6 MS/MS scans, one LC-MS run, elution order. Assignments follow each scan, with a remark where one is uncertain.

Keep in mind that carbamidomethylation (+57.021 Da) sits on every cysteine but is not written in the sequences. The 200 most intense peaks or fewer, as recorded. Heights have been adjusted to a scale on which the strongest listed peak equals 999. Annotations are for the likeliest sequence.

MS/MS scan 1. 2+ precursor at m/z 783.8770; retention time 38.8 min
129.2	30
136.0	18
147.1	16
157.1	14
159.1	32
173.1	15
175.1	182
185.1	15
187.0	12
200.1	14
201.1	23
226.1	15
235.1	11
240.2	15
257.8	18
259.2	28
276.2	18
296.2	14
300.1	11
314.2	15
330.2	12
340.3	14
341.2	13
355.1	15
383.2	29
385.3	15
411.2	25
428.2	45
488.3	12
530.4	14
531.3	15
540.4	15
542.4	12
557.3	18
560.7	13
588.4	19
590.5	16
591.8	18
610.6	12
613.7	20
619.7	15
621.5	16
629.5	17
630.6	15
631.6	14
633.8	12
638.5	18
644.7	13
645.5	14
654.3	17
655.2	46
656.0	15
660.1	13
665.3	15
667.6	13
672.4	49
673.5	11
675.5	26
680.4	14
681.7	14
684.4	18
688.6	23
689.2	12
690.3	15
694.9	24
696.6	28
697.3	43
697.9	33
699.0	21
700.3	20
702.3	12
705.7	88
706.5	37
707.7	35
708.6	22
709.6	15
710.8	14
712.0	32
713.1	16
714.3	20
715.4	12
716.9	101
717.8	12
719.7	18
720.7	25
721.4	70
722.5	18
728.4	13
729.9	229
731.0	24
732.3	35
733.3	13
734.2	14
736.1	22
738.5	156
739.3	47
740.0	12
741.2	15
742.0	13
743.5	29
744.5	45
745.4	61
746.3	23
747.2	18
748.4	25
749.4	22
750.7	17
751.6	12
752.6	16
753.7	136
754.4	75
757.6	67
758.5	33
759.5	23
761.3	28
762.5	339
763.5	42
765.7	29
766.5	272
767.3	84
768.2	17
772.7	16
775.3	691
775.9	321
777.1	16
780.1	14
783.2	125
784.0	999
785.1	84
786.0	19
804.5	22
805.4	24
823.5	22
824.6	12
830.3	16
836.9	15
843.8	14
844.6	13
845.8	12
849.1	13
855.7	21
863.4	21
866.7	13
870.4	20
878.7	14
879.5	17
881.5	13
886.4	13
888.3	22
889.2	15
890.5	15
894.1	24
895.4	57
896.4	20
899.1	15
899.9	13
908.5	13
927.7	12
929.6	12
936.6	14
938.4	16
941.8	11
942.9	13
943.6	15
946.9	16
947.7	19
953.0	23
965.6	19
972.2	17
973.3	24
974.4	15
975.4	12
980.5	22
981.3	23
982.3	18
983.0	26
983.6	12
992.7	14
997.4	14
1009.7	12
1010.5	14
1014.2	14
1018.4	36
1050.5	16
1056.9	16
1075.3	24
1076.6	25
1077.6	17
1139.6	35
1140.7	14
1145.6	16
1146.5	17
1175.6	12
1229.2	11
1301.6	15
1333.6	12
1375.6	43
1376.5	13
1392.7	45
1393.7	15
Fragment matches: 136.0 -> imm. Y | 175.1 -> y1 | 200.1 -> b1 | 296.2 -> b2-NH3 | 411.2 -> b3-NH3 | 428.2 -> b3 | 557.3 -> b4 | 655.2 -> b5-NH3 | 656.0 -> b5-NH3 13C | 672.4 -> b5 | 673.5 -> b5 13C | 775.3 -> prec-H2O++ | 895.4 -> y7 | 896.4 -> y7 13C | 1010.5 -> y8 | 1076.6 -> b9 | 1077.6 -> b9 13C | 1139.6 -> y9 | 1140.7 -> y9 13C | 1375.6 -> b11-NH3 | 1376.5 -> b11-NH3 13C | 1392.7 -> b11 | 1393.7 -> b11 13C
ID: [Carbamyl]-RLDEDLAGYCRR (favoured)

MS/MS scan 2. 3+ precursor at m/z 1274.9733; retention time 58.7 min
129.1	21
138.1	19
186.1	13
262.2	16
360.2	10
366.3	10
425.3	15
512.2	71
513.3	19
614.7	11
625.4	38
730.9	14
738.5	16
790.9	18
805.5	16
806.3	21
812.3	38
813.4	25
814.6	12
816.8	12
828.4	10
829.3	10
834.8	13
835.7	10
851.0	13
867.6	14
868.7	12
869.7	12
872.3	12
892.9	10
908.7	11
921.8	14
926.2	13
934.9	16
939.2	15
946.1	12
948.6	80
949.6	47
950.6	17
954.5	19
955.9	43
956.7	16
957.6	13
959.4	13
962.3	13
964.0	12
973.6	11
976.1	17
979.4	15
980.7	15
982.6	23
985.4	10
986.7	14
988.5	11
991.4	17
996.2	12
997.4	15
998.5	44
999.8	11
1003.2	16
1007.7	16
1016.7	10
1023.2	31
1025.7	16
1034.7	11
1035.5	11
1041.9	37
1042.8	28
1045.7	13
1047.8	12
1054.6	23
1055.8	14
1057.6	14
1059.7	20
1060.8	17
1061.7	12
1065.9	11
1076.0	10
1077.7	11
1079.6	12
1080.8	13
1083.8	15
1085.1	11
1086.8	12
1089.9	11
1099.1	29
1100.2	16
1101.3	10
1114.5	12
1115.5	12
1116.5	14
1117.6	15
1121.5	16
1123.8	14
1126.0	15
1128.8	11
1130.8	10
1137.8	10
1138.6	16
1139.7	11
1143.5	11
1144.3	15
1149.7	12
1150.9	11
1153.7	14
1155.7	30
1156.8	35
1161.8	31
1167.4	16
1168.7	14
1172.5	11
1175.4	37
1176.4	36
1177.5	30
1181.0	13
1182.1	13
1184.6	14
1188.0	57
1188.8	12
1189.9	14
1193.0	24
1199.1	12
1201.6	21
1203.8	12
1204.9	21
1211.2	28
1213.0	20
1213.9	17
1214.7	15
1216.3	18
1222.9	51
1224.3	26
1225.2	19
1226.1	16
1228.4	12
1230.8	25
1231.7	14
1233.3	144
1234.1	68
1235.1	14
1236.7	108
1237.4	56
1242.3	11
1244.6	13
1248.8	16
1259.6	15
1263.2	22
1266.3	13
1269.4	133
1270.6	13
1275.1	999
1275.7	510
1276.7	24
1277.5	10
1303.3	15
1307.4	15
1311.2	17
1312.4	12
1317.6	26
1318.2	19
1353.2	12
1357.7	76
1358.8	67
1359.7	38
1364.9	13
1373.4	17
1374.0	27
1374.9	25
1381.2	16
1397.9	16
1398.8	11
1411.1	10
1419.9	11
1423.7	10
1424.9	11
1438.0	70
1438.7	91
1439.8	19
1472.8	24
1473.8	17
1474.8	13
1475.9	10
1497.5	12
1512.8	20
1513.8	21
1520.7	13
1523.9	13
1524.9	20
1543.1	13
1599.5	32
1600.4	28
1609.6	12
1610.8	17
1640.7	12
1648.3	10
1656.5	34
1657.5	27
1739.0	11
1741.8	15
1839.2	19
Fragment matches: 129.1 -> y1-H2O | 262.2 -> y2 | 360.2 -> b3 | 425.3 -> y3 | 512.2 -> y4 | 513.3 -> y4 13C | 625.4 -> y5 | 738.5 -> y6 | 948.6 -> y8 | 949.6 -> y8 13C | 1007.7 -> b19++ | 1041.9 -> y19++ | 1099.1 -> y20++ | 1114.5 -> b10 | 1155.7 -> y21++ | 1184.6 -> b11-NH3 | 1189.9 -> y10 | 1201.6 -> b11 | 1233.3 -> b23++ | 1236.7 -> y34+++ | 1311.2 -> y24++ | 1357.7 -> y12 | 1358.8 -> y12 13C | 1374.0 -> b26++ | 1438.0 -> b27++ | 1472.8 -> y13 | 1473.8 -> y13 13C | 1512.8 -> b14 | 1513.8 -> b14 13C | 1599.5 -> b30++
ID: DFPIANGDRQSPVDIDTATAQHDPALQPLLISYDK via the M+1 peak (probable)
Bonds covered: 18 of 34

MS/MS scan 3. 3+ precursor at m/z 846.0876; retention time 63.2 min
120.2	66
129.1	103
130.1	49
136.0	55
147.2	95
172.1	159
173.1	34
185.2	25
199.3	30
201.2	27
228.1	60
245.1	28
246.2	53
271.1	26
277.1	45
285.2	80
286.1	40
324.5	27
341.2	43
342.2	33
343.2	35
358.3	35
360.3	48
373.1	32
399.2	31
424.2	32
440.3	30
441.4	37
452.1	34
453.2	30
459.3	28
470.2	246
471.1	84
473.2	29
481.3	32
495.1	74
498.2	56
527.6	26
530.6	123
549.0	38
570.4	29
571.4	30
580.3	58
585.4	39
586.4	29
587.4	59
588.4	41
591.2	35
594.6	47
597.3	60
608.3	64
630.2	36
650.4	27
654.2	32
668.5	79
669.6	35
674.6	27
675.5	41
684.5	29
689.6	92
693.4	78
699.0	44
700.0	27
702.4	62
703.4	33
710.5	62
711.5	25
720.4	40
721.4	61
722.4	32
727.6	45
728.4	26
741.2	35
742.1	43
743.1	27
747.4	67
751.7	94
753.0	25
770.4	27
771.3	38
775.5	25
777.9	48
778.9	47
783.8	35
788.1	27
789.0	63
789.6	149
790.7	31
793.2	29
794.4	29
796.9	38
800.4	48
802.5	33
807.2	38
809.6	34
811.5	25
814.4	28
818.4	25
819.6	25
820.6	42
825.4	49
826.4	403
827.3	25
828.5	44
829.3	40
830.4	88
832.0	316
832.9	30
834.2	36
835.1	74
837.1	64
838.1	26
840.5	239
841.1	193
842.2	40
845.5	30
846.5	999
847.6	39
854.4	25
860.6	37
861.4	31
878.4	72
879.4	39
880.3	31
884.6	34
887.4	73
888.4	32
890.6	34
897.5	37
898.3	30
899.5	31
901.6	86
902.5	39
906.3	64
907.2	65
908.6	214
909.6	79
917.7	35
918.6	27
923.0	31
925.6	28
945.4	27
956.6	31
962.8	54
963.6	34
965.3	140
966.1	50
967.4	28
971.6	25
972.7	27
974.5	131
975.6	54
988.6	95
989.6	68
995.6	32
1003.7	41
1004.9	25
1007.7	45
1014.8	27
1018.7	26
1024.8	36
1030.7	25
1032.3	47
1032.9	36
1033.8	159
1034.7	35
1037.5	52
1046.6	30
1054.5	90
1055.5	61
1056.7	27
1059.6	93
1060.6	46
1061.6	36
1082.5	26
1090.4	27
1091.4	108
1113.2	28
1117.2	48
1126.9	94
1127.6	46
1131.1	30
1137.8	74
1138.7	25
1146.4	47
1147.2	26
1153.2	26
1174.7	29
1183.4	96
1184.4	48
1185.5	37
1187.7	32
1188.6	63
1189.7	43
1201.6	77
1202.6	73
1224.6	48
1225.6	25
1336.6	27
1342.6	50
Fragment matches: 120.2 -> imm. F | 129.1 -> y1-H2O | 147.2 -> y1 | 172.1 -> b1 | 228.1 -> y2-H2O | 246.2 -> y2 | 285.2 -> b2 | 343.2 -> y3-NH3 | 360.3 -> y3 | 473.2 -> y4 | 530.6 -> y10++ | 587.4 -> y5 | 608.3 -> b5 | 668.5 -> y12++ | 702.4 -> y6 | 721.4 -> b6 | 722.4 -> b6 13C | 742.1 -> y13++ | 818.4 -> b14++ | 830.4 -> y7 | 840.5 -> prec-H2O+++ | 901.6 -> y8 | 902.5 -> y8 13C | 908.6 -> y16++ | 925.6 -> b8 | 965.3 -> y17++ | 971.6 -> y9-NH3 | 988.6 -> y9 | 989.6 -> y9 13C | 1033.8 -> y18++ | 1037.5 -> b9-NH3 | 1054.5 -> b9 | 1055.5 -> b9 13C | 1059.6 -> y10 | 1060.6 -> y10 13C | 1188.6 -> y11 | 1189.7 -> y11 13C | 1201.6 -> b10 | 1202.6 -> b10 13C
ID: [Carbamyl]-QLADHLGFEFFEASAKDNINVK (probable)
Bonds covered: 19 of 21

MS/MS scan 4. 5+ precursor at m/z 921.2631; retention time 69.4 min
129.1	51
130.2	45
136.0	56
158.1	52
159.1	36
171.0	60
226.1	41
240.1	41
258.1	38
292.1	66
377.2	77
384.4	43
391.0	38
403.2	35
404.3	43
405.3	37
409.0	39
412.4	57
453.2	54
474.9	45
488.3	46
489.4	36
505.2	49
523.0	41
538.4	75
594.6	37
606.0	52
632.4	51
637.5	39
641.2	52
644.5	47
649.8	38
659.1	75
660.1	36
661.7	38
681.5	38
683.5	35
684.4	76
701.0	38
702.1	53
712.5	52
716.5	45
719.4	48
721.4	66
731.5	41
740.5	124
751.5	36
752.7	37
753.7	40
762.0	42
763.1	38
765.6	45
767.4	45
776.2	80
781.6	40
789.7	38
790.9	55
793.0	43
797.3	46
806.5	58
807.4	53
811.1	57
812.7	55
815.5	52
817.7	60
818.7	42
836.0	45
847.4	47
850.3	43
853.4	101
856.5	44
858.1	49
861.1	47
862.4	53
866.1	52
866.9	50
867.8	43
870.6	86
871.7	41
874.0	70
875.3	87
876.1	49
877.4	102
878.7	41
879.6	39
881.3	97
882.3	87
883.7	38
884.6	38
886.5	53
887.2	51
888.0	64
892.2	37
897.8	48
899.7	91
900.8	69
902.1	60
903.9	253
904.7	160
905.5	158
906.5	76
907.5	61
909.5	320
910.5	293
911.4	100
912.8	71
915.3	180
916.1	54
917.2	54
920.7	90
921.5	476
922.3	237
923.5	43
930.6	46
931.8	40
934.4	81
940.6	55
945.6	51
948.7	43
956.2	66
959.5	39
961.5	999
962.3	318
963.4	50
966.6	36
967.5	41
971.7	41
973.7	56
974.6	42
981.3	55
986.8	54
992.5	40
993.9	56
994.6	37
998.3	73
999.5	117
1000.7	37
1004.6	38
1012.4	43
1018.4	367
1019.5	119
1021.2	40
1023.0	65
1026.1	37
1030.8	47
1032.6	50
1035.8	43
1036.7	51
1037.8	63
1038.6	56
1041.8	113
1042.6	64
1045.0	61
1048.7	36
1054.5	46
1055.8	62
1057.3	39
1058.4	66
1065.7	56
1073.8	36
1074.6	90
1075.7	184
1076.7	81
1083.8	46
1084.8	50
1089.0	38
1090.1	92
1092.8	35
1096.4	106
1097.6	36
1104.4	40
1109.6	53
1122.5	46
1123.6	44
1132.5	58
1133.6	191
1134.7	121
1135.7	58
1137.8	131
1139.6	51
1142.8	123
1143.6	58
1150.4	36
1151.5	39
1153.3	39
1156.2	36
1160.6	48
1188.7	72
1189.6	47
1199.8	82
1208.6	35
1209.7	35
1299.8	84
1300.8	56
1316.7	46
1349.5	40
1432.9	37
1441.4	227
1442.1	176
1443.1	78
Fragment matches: 740.5 -> b13++ | 751.5 -> y6 | 776.2 -> b14++ | 806.5 -> b7 | 877.4 -> a8 | 881.3 -> b25+++ | 909.5 -> b17++ | 961.5 -> y24+++ | 999.5 -> y25+++ | 1018.4 -> y26+++ or b9 | 1036.7 -> y8 | 1074.6 -> y17++ | 1075.7 -> b10 | 1076.7 -> b10 13C | 1096.4 -> y28+++ | 1133.6 -> y9 | 1134.7 -> y9 13C | 1188.7 -> b11 | 1189.6 -> b11 13C | 1199.8 -> y19++ | 1299.8 -> b12-NH3 or y21++ | 1316.7 -> b12 | 1442.1 -> y24++
ID: NGDYRSLVIGLQYAGIPSVNSLHSVYN[Deamidated]FCDKPWVFAQMVR (uncertain); NGDYRSLVIGLQYAGIPSVNSLHSVYNFCDKPWVFAQMVR via the M+1 peak (outside chance); NGDYRSLVIGLQYAGIPSVNSLHSVYNFCDKPWVFAQ[Deamidated]MVR (outside chance)

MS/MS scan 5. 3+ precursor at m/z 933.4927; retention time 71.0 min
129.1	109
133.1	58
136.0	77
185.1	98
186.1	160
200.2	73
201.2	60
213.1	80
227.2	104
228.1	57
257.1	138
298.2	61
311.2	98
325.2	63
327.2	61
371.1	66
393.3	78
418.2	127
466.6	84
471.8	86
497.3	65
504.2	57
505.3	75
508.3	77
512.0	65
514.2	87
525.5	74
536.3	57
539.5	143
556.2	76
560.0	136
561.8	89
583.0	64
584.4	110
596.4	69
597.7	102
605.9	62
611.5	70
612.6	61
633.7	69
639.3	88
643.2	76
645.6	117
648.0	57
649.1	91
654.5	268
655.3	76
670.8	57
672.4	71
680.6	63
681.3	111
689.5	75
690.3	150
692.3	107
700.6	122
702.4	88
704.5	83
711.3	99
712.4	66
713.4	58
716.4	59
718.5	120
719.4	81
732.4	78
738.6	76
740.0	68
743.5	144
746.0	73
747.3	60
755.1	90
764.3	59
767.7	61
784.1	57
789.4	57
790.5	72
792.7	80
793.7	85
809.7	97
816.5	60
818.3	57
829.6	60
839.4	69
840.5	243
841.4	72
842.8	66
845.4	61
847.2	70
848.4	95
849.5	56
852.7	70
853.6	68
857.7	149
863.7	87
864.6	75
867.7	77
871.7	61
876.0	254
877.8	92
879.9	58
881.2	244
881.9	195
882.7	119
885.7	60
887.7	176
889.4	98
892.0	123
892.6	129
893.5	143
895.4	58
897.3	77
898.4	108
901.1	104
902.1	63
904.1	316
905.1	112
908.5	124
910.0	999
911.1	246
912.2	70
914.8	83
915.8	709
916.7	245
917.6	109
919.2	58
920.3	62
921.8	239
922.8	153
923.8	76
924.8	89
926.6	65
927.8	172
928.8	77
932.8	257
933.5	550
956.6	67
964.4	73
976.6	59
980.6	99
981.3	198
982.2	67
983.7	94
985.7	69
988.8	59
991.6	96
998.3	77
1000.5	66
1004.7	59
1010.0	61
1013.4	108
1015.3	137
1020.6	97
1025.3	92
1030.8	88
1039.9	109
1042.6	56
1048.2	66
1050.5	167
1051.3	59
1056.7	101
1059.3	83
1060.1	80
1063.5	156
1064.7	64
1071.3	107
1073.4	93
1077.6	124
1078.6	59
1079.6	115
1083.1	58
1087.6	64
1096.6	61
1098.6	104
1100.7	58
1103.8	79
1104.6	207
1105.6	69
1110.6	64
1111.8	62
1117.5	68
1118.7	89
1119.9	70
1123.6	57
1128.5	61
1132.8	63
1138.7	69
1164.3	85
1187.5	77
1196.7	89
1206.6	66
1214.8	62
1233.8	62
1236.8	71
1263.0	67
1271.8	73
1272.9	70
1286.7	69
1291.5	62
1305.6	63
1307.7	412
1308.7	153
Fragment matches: 129.1 -> y1-H2O or b3++ | 136.0 -> imm. Y | 186.1 -> b2 | 257.1 -> b3 | 639.3 -> b12++ | 654.5 -> y10++ | 690.3 -> b13++ | 716.4 -> y5 | 840.5 -> b8 | 841.4 -> b8 13C | 927.8 -> prec-H2O+++ | 1050.5 -> b10 | 1063.5 -> y8 | 1307.7 -> y10 | 1308.7 -> y10 13C
ID: [Carbamyl]-AAAPDRTNPLNITLPFSFIDYYKK (outside chance)

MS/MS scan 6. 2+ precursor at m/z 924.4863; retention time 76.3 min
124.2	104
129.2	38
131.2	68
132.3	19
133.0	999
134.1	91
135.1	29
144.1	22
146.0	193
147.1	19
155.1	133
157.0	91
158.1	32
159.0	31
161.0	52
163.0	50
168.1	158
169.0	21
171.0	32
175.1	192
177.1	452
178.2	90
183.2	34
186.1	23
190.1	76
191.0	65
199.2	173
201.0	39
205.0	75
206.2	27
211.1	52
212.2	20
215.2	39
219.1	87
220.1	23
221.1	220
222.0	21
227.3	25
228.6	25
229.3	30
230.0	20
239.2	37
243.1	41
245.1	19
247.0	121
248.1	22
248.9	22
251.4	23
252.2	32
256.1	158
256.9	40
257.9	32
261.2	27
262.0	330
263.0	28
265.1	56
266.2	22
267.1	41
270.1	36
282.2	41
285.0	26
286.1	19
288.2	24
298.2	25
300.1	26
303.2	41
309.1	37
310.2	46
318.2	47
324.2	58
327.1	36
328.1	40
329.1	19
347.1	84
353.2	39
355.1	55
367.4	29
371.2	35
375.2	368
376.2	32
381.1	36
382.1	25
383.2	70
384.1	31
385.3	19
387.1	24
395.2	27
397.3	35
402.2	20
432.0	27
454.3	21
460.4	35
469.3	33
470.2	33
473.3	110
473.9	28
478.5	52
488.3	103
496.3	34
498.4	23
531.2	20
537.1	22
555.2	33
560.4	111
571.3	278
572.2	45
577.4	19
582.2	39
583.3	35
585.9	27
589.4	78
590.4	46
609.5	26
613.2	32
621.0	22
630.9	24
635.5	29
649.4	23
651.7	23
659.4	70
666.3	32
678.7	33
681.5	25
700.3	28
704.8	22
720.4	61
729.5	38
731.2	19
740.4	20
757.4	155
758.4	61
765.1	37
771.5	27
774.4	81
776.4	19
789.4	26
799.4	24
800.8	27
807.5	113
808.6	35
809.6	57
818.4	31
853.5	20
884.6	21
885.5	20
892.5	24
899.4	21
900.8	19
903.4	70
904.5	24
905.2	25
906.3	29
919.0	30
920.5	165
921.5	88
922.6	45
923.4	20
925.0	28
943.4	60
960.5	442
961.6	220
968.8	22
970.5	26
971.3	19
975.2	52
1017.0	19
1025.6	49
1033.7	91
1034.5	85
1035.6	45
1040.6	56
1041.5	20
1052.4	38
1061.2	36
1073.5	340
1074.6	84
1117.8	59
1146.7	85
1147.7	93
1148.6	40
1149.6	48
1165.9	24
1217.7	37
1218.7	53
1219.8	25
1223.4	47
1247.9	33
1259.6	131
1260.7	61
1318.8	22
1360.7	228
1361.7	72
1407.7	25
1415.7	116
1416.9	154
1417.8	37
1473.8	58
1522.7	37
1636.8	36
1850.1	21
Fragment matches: 157.0 -> y1-H2O | 163.0 -> a1 | 175.1 -> y1 | 262.0 -> b2 | 303.2 -> y2 | 347.1 -> a3 | 375.2 -> b3 | 376.2 -> b3 13C | 460.4 -> a4 | 473.3 -> y4 | 488.3 -> b4 | 560.4 -> y5 | 571.3 -> b5-H2O | 572.2 -> b5-H2O 13C | 589.4 -> b5 | 659.4 -> y6 | 757.4 -> b6-H2O or y7-NH3 | 774.4 -> y7 | 903.4 -> y8 | 904.5 -> y8 13C | 943.4 -> y9-NH3 | 960.5 -> y9 | 961.6 -> y9 13C | 1073.5 -> y10 | 1074.6 -> b9 | 1259.6 -> y11 | 1360.7 -> y12 | 1361.7 -> y12 13C | 1415.7 -> b13-NH3 | 1473.8 -> y13
ID: [Carbamyl]-FALITWIGEDVSGLQR (probable)
Bonds covered: 13 of 15

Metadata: Biological source: Mus musculus. Protease for the digest: trypsin. Fragmentation: HCD; instrument: Orbitrap Fusion ETD. Fragment tolerance: 0.5 m/z.